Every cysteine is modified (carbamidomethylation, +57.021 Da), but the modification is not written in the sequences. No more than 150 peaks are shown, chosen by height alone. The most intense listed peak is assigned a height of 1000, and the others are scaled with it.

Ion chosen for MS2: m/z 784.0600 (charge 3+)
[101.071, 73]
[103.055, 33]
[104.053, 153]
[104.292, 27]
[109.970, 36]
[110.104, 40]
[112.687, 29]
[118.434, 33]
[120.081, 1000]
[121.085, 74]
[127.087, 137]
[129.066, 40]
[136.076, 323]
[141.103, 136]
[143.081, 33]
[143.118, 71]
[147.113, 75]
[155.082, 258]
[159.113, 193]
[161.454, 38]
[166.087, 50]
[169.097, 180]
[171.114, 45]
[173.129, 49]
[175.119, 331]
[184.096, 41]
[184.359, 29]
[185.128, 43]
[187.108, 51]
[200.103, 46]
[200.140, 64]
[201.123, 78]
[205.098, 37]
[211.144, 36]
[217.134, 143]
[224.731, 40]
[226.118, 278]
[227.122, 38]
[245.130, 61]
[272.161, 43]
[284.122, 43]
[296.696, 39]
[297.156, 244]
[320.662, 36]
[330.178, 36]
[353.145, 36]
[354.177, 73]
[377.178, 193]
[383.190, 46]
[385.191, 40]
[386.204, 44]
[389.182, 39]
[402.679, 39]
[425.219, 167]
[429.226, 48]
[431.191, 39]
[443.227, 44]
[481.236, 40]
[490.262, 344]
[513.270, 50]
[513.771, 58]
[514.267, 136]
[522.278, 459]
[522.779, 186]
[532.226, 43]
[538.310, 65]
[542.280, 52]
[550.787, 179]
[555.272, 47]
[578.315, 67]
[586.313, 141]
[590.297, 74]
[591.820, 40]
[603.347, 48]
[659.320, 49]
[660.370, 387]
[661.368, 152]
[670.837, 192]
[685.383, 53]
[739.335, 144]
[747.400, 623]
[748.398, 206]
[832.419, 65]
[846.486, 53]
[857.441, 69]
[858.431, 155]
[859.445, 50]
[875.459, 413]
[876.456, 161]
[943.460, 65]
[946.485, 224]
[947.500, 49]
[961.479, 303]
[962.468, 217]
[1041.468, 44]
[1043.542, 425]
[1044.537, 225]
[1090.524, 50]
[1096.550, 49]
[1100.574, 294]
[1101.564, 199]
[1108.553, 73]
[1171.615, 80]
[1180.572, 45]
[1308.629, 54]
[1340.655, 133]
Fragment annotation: {"175.119": "y_1", "377.178": "y_3", "490.262": "y_4", "603.347": "y_5", "660.370": "y_6", "747.400": "y_7", "875.459": "y_8", "946.485": "y_9", "1043.542": "y_10", "522.278": "y_10^2", "1100.574": "y_11", "550.787": "y_11^2", "1171.615": "y_12", "586.313": "y_12^2", "245.130": "b_2", "590.297": "b_5", "832.419": "b_7", "961.479": "b_8", "1108.553": "b_9", "857.441": "y_8-H2O", "858.431": "y_8-NH3", "429.226": "y_8-H2O^2", "513.270": "y_10-H2O^2", "513.771": "y_10-NH3^2", "542.280": "y_11-NH3^2", "685.383": "b_6-H2O", "943.460": "b_8-H2O", "1090.524": "b_9-H2O", "217.134": "a_2", "127.087": "GP-CO internal", "129.066": "AG internal", "141.103": "PA-CO internal", "143.081": "AA internal", "143.118": "GI-CO internal", "155.082": "GP internal", "169.097": "PA internal", "171.114": "GI internal", "173.129": "LS-CO internal", "200.103": "AQ internal", "201.123": "LS internal", "211.144": "PL internal", "226.118": "AGP internal", "297.156": "PAQ internal", "354.177": "GPAQ internal", "386.204": "QSGI internal", "101.071": "Imm-Q", "104.053": "Imm-M", "120.081": "Imm-F", "121.085": "Imm-F 13C", "227.122": "AGP internal 13C", "522.779": "y_10^2 13C", "661.368": "y_6 13C", "748.398": "y_7 13C", "876.456": "y_8 13C", "1044.537": "y_10 13C"}
Assignment: FPLMTIEEFAAGPAQSGILSDR (firm)
PTMs: none
Formula: C105H164N26O33S
Calculated mass: 2349.1675 Da
Bond coverage: 16 of 21
From protein: BTB/POZ domain-containing protein 1 (BTBD1, Q9H0C5)
Protein positions: 277-298
Species: Homo sapiens

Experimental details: Sample species: Homo sapiens. Sample details: material: prostate tissue, FFPE radical prostatectomy; method: Super-SILAC spike-in standard, Q Exactive; extract: whole cell protein extract, FASP digest, SAX fractionation. Proteolytic enzyme: trypsin. Acquired with HCD fragmentation.